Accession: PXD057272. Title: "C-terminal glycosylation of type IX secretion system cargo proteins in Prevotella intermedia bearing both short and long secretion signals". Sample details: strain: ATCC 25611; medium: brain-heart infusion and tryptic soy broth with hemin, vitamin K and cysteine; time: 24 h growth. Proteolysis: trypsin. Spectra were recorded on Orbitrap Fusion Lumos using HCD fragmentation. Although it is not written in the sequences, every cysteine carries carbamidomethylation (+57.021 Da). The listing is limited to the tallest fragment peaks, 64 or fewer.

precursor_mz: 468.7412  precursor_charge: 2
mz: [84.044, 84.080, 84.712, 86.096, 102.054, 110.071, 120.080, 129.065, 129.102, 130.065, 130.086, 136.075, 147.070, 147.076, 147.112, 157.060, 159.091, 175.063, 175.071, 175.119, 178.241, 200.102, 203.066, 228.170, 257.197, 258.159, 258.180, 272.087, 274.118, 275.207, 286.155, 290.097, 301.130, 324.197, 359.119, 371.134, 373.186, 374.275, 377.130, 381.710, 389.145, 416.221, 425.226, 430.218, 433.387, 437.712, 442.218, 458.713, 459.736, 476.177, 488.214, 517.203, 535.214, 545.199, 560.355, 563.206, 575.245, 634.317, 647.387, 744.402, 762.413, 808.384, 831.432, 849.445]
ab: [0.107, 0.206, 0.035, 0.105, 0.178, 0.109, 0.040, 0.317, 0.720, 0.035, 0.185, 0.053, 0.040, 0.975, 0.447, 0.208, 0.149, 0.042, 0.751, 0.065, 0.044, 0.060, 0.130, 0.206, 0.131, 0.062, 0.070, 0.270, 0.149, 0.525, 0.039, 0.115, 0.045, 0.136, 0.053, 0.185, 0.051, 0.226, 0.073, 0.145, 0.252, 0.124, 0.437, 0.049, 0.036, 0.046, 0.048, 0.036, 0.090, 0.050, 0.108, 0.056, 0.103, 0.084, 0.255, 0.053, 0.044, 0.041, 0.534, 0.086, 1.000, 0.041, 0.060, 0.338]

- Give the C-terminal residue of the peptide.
  That is lysine (K).

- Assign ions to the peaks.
  762.413 → y(6)
147.076 → a(2)
175.071 → b(2)
129.102 → y(1)-H2O
647.387 → y(5)
275.207 → y(2)
147.112 → y(1)
425.226 → y(7)++
849.445 → y(7)
272.087 → b(3)-H2O
560.355 → y(4)
389.145 → internal DSW
374.275 → y(3)
157.060 → b(2)-H2O
84.080 → imm(K-NH3)
228.170 → internal VK
130.086 → y(1)-NH3
371.134 → internal DSW-H2O
159.091 → imm(W)
274.118 → internal SW
381.710 → y(6)++
324.197 → y(5)++
257.197 → y(2)-H2O
203.066 → internal SD
416.221 → y(7)-H2O++
290.097 → b(3)
488.214 → internal DSWV
535.214 → a(5)
459.736 → precursor-H2O++
744.402 → y(6)-H2O
545.199 → b(5)-H2O
377.130 → b(4)
258.180 → y(2)-NH3
258.159 → internal WV-CO
831.432 → y(7)-H2O
359.119 → b(4)-H2O
563.206 → b(5)
373.186 → internal SWV
476.177 → internal SDSW
286.155 → internal WV

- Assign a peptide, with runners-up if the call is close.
  * SSDSWVKK	firm, 99%

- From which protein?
  Lipocalin-like domain-containing protein (CUB97_07310, A0A2M8MA30), residues 36 to 43 (not unique: other genes encoding it, 10).

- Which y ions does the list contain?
  y1, y2, y3, y4, y5, y6 and y7.

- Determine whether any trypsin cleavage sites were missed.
  The missed-cleavage count is 1, with no cut after K7.

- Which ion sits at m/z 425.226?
  The peak at m/z 425.226 is the ion y(7)++, which here means the last 7 residues (SDSWVKK), charge 2+.